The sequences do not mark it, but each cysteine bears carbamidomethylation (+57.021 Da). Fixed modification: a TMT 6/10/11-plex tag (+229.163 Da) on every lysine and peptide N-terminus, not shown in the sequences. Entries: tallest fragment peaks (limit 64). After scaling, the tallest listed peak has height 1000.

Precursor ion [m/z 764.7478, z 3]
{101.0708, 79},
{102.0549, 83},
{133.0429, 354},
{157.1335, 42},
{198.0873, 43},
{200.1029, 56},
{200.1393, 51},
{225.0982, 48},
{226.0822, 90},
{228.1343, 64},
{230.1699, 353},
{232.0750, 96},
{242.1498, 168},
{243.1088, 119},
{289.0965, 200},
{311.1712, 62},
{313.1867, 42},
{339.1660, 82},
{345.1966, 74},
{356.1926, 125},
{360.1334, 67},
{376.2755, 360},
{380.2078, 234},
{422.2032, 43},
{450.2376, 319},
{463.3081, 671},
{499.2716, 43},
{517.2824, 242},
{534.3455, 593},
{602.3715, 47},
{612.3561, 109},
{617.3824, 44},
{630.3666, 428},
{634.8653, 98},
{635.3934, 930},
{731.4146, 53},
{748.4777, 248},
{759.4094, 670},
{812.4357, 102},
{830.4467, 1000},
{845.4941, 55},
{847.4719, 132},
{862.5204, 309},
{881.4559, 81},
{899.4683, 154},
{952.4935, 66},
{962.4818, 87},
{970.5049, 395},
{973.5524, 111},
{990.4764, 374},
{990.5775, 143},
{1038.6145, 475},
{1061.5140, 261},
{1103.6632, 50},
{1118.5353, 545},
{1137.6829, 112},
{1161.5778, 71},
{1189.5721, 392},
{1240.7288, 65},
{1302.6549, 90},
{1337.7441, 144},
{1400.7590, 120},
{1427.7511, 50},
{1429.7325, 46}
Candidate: DATLEACAGALQNLTASK
P(correct): 0.99
Formula: C91[13C]8H168N24[15N]2O33S; Calculated monoisotopic mass: 2291.2197 Da; Mass error: +0.8 ppm; Intensity explained: 77%; Bonds covered: 16 of 17; Observed mass: 2291.222 Da; Stretches of unproven order: A2-T3
Peak labels:
{101.0708, 79} <imm(Q)>,
{102.0549, 83} <imm(E)>,
{133.0429, 354} <imm(C(cam))>,
{157.1335, 42} <none>,
{198.0873, 43} <none>,
{200.1029, 56} <int(AGA)>,
{200.1393, 51} <int(NL-CO)>,
{225.0982, 48} <none>,
{226.0822, 90} <none>,
{228.1343, 64} <int(NL)>,
{230.1699, 353} <cleaved tag>,
{232.0750, 96} <int(AC)>,
{242.1498, 168} <int(LQ)>,
{243.1088, 119} <int(QN)>,
{289.0965, 200} <int(CAG)>,
{311.1712, 62} <none>,
{313.1867, 42} <int(ALQ)>,
{339.1660, 82} <none>,
{345.1966, 74} <b1>,
{356.1926, 125} <int(LQN)>,
{360.1334, 67} <int(ACAG)>,
{376.2755, 360} <y1>,
{380.2078, 234} <none>,
{422.2032, 43} <none>,
{450.2376, 319} <none>,
{463.3081, 671} <y2>,
{499.2716, 43} <b3-H2O>,
{517.2824, 242} <b3>,
{534.3455, 593} <y3>,
{602.3715, 47} <a4>,
{612.3561, 109} <b4-H2O>,
{617.3824, 44} <y4-H2O>,
{630.3666, 428} <b4>,
{634.8653, 98} <none>,
{635.3934, 930} <y4>,
{731.4146, 53} <a5>,
{748.4777, 248} <y5>,
{759.4094, 670} <b5>,
{812.4357, 102} <b6-H2O>,
{830.4467, 1000} <b6>,
{845.4941, 55} <y6-NH3>,
{847.4719, 132} <none>,
{862.5204, 309} <y6>,
{881.4559, 81} <none>,
{899.4683, 154} <none>,
{952.4935, 66} <none>,
{962.4818, 87} <a7>,
{970.5049, 395} <none>,
{973.5524, 111} <y7-NH3>,
{990.4764, 374} <b7>,
{990.5775, 143} <y7>,
{1038.6145, 475} <none>,
{1061.5140, 261} <b8>,
{1103.6632, 50} <y8>,
{1118.5353, 545} <b9>,
{1137.6829, 112} <none>,
{1161.5778, 71} <a10>,
{1189.5721, 392} <b10>,
{1240.7288, 65} <none>,
{1302.6549, 90} <b11>,
{1337.7441, 144} <none>,
{1400.7590, 120} <none>,
{1427.7511, 50} <none>,
{1429.7325, 46} <none>

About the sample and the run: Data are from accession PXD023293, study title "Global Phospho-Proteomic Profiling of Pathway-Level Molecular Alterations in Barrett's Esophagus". The specimen is from Homo sapiens. Conditions of this sample: material: esophageal biopsy; multiplexed: Barrett's esophagus, paired adjacent normal and non-Barrett's control biopsies. Protease: trypsin. Spectra from Q Exactive HF-X. These are deconvoluted peaks, so an ion of higher charge, the precursor included, can appear at its 1+ m/z.